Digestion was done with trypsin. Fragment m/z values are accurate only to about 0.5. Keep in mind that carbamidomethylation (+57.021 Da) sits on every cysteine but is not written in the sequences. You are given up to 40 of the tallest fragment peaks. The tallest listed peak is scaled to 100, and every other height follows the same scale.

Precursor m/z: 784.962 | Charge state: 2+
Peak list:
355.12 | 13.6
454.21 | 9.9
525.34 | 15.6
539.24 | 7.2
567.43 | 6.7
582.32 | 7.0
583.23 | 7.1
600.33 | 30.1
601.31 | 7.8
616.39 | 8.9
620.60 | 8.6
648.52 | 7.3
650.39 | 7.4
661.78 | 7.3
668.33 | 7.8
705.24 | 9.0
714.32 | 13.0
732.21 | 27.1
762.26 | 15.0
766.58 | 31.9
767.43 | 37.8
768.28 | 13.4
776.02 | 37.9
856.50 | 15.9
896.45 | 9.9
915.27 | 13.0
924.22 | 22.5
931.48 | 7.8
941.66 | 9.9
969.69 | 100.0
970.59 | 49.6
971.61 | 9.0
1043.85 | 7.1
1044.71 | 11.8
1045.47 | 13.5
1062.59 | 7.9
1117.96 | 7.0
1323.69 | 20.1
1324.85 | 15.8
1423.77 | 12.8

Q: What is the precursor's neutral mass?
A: 1567.909 Da, calculated as (m/z − 1.00728) × 2.

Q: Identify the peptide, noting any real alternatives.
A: AALLRPSFIPQEVK [almost certain, 99%]

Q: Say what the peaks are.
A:
600.33 y5
1044.71 y9
714.32 y12++
525.34 b5
355.12 b7++
856.50 b8
969.69 b9
1323.69 b12
582.32 y5-H2O
583.23 y5-NH3
648.52 y11-H2O++
776.02 prec-H2O++
601.31 y5 M+1
970.59 b9 M+1
1324.85 b12 M+1

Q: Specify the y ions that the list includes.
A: y5, y9 and y12.

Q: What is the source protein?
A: Ataxin-1-like (ATXN1L, P0C7T5), residues 665 to 678.

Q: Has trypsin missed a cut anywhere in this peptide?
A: Count: 0.